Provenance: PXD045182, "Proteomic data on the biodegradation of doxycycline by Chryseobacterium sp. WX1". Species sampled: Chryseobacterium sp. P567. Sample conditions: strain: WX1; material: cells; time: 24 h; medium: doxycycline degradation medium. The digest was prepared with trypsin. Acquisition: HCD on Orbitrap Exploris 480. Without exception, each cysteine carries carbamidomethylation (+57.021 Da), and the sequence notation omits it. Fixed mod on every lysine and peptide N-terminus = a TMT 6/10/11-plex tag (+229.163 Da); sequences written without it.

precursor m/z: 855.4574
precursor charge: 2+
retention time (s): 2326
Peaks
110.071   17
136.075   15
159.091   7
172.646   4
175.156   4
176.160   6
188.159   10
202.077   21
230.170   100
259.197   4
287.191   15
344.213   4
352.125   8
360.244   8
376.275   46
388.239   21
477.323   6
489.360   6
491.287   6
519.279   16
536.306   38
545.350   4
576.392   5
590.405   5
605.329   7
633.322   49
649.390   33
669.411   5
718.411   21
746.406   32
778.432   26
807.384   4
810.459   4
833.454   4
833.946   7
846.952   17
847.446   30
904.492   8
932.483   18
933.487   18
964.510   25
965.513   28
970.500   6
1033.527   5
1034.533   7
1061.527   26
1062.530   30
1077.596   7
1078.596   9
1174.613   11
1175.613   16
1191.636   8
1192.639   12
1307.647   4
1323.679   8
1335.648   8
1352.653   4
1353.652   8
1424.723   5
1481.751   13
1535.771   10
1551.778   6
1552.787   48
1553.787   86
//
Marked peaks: 376.275 -> y(1) +K, 536.306 -> y(2) +C, 649.390 -> y(3) +L, 778.432 -> y(4) +E, 964.510 -> y(5) +W, 1077.596 -> y(6) +L, 1191.636 -> y(7) +N, 287.191 -> b(1) +G, 388.239 -> b(2) +T, 519.279 -> b(3) +M, 633.322 -> b(4) +N, 746.406 -> b(5) +L, 932.483 -> b(6) +W, 1061.527 -> b(7) +E, 1174.613 -> b(8) +L, 259.197 -> a(1), 360.244 -> a(2), 491.287 -> a(3), 605.329 -> a(4), 718.411 -> a(5), 904.492 -> a(6), 1033.527 -> a(7), 846.952 -> p-NH3 2+, 159.091 -> immonium W, 230.170 -> tag ion, 847.446 -> p-NH3 2+ isotope, 933.487 -> b(6) isotope, 965.513 -> y(5) isotope, 1062.530 -> b(7) isotope, 1078.596 -> y(6) isotope, 1175.613 -> b(8) isotope
Assignment: GTMNLWELCK - very high
PTMs: only the fixed ones
Precursor mass error: -2.6 ppm
Share of listed intensity explained: 65%
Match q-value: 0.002
Precursor neutral mass: 1708.900 Da
Order taken from the database: none